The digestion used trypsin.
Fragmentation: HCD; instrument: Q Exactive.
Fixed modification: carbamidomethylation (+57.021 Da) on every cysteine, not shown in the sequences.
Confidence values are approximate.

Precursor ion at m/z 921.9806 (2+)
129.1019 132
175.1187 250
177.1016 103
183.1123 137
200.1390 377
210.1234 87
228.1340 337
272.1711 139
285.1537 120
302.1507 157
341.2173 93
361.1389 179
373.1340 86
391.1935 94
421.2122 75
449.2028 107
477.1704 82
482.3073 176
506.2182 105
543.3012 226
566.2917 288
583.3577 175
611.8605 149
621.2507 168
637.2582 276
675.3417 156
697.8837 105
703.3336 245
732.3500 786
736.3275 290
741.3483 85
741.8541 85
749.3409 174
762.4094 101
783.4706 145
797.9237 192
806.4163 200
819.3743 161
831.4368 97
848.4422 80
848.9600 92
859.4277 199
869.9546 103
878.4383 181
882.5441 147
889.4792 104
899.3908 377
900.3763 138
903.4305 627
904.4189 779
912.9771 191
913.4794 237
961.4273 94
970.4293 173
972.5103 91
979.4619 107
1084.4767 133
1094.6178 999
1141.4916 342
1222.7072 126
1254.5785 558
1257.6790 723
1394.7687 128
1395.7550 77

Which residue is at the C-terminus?
Residue: arginine (R).

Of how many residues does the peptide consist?
It contains 17 residues.

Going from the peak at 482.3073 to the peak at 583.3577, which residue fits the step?
The residue matching the gap of 101.0504 is threonine (T), residue mass 101.0477.

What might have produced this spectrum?
1) FTAEGDKPDVTVTPIPR [0.99]

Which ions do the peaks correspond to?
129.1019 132 n/a
175.1187 250 y1
177.1016 103 n/a
183.1123 137 n/a
200.1390 377 n/a
210.1234 87 n/a
228.1340 337 n/a
272.1711 139 y2
285.1537 120 n/a
302.1507 157 b3-H2O
341.2173 93 n/a
361.1389 179 n/a
373.1340 86 int(AEGD)
391.1935 94 n/a
421.2122 75 n/a
449.2028 107 b4
477.1704 82 n/a
482.3073 176 y4
506.2182 105 b5
543.3012 226 n/a
566.2917 288 n/a
583.3577 175 y5
611.8605 149 y11 2+
621.2507 168 b6
637.2582 276 n/a
675.3417 156 n/a
697.8837 105 y13 2+
703.3336 245 n/a
732.3500 786 n/a
736.3275 290 n/a
741.3483 85 n/a
741.8541 85 n/a
749.3409 174 b7
762.4094 101 y14 2+
783.4706 145 y7
797.9237 192 y15 2+
806.4163 200 n/a
819.3743 161 n/a
831.4368 97 n/a
848.4422 80 y16 2+
848.9600 92 n/a
859.4277 199 n/a
869.9546 103 n/a
878.4383 181 n/a
882.5441 147 y8
889.4792 104 n/a
899.3908 377 n/a
900.3763 138 n/a
903.4305 627 n/a
904.4189 779 n/a
912.9771 191 p-H2O 2+
913.4794 237 p-H2O 2+ isotope
961.4273 94 b9
970.4293 173 n/a
972.5103 91 n/a
979.4619 107 n/a
1084.4767 133 n/a
1094.6178 999 y10
1141.4916 342 n/a
1222.7072 126 y11
1254.5785 558 n/a
1257.6790 723 n/a
1394.7687 128 y13
1395.7550 77 n/a

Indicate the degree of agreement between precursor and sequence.
m/z calculated: 921.9834. Resulting error: -3.1 ppm.

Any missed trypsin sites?
The peptide contains none.

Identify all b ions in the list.
b4, b5, b6, b7 and b9.